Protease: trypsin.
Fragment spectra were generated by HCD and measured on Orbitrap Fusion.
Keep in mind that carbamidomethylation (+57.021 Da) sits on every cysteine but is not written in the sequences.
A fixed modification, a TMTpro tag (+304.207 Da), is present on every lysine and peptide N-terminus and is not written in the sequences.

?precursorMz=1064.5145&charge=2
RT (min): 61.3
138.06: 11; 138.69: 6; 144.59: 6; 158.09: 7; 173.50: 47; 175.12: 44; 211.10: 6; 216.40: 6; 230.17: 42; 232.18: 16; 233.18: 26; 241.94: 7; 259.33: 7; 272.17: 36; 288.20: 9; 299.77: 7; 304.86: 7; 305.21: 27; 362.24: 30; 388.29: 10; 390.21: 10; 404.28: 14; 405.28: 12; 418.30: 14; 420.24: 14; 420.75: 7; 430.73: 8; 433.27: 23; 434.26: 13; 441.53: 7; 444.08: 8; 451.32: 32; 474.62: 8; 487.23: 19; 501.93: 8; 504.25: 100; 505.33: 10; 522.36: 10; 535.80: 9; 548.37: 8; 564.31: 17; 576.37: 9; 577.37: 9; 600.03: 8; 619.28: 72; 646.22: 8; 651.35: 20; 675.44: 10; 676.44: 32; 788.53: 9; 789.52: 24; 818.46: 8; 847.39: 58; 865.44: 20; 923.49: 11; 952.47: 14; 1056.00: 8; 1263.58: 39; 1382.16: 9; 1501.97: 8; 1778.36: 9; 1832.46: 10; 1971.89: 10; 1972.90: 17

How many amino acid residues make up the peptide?
17 amino acid residues.

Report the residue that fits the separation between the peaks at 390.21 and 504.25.
The peaks are 114.04 apart, matching asparagine (N) with residue mass 114.04.

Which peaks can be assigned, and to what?
y1 175.12; y3 390.21; y4 504.25; y5 619.28; y7 847.39; y11 1263.58; b1 362.24; b2 433.27; b3 564.31; b4 651.35; b6 865.44; b7 952.47; y1-NH3 158.09; y4-NH3 487.23; a2 405.28; precursor-NH3²⁺ 1056.00; cleaved tag 305.21

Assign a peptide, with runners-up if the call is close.
GAMSVDSITDLDDNQSR - high, 99%

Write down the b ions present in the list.
b1, b2, b3, b4, b6 and b7.